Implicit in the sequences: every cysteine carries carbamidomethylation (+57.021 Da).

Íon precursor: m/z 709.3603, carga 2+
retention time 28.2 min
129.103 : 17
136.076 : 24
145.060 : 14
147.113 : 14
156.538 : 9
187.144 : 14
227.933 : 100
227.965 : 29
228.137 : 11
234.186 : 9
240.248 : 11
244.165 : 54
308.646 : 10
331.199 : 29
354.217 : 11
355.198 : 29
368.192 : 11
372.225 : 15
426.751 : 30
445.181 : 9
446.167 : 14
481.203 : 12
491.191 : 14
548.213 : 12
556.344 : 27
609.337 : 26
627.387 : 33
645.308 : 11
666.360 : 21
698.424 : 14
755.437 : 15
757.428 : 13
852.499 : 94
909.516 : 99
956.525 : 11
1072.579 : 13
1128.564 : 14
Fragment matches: y1+ (147.113), y2+ (244.165), y3+ (372.225), y5+ (556.344), y6+ (627.387), y7+ (698.424), y8+ (755.437), y9+ (852.499), y9++ (426.751), y10+ (909.516), y11+ (1072.579), b2+ (145.060), y1-H2O+ (129.103), y3-H2O+ (354.217), y3-NH3+ (355.198), b6-H2O+ (491.191), b7-H2O+ (548.213), PGAAA internal (368.192), imm(Y) (136.076)
Interpretation: GSSGGYGPGAAALQPK, almost certain
PTMs: none
Calculated monoisotopic mass: 1416.6997 Da
Error: +4.4 ppm
Matched intensity: 60%
Backbone bonds with an ion: 11 of 15
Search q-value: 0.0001
Order not shown by the fragments: G1-S2, S3-G5, A12-L13

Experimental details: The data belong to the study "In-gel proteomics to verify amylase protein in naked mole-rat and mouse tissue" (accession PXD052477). The study's record names Mus musculus and Heterocephalus glaber. The sample: extract: in-gel tryptic digest. Digestion: trypsin. Recorded with HCD fragmentation (instrument: Orbitrap Exploris 480).